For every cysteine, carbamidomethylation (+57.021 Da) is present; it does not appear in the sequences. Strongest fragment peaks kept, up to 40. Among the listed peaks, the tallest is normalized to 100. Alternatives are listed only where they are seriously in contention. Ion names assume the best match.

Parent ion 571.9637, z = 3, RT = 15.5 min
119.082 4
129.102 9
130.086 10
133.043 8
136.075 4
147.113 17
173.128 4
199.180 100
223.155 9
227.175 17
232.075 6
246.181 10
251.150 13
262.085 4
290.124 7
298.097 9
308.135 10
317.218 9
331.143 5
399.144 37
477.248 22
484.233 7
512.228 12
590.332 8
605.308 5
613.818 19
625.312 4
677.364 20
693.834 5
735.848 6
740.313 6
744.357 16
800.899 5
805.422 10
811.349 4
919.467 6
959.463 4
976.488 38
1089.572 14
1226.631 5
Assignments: 147.113 = y1; 246.181 = y2; 317.218 = y3; 477.248 = y4; 590.332 = y5; 677.364 = y6; 805.422 = y8; 919.467 = y9; 976.488 = y10; 1089.572 = y11; 1226.631 = y12; 613.818 = y12^2; 693.834 = y13^2; 744.357 = y14^2; 800.899 = y15^2; 227.175 = b2; 625.312 = b5; 129.102 = y1-H2O; 130.086 = y1-NH3; 959.463 = y10-NH3; 605.308 = y12-NH3^2; 735.848 = y14-NH3^2; 199.180 = a2; 223.155 = int(HL-CO); 232.075 = int(CA); 251.150 = int(HL); 262.085 = int(TC); 298.097 = int(CH); 331.143 = int(CAV); 399.144 = int(TCH); 512.228 = int(ITCH); 133.043 = immonium C(cam)
Call: LITCHLGNGASICAVK
Estimated confidence: 0.99
Other contenders: none
Monoisotopic mass: 1712.8702 Da
Mass error: -0.5 ppm
Intensity explained: 91%
Protein match: Acetate kinase (ackA, O52594)
Residues: 204-219
Taxon: Acetivibrio thermocellus
Precursor neutral mass: 1712.869 Da
Order taken from the database: G9-A10

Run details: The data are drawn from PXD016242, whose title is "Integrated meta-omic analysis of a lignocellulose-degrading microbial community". Sample conditions: organism: SEM1b microbial consortium (Ruminiclostridium thermocellum, Coprothermobacter proteolyticus, Methanothermobacter thermautotrophicus and others); material: cells from culture; medium: spruce cellulose medium; time: 18 h. Protein digestion was performed with trypsin. Recorded with HCD fragmentation (instrument: Q Exactive).